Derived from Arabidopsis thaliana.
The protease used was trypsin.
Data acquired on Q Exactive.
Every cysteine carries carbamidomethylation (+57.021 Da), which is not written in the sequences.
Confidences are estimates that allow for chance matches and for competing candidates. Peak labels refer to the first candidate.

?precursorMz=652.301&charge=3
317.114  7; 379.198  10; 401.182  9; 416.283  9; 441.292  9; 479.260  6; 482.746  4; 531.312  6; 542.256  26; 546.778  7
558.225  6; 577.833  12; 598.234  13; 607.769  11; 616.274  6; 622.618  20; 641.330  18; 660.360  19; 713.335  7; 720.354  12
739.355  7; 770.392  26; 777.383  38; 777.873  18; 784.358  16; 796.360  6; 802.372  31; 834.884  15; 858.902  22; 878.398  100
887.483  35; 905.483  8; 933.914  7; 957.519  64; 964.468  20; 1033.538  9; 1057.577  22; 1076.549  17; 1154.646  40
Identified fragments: 379.20 (y3), 482.75 (y7^2), 542.26 (y4), 546.78 (y8^2), 641.33 (y5), 720.35 (y11^2), 834.88 (y13^2), 878.40 (y14^2), 933.91 (y15-NH3^2), 964.47 (y7)
Top hit: AQSDNMTDKWHVYMTK (0.99)
Calculated monoisotopic mass: 1953.8713 Da
Intensity explained: 30%
Backbone bonds with an ion: 8 of 15
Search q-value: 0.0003
Order taken from the database: A1-Q2, D4-N5, M6-D8, W10-H11, M14-K16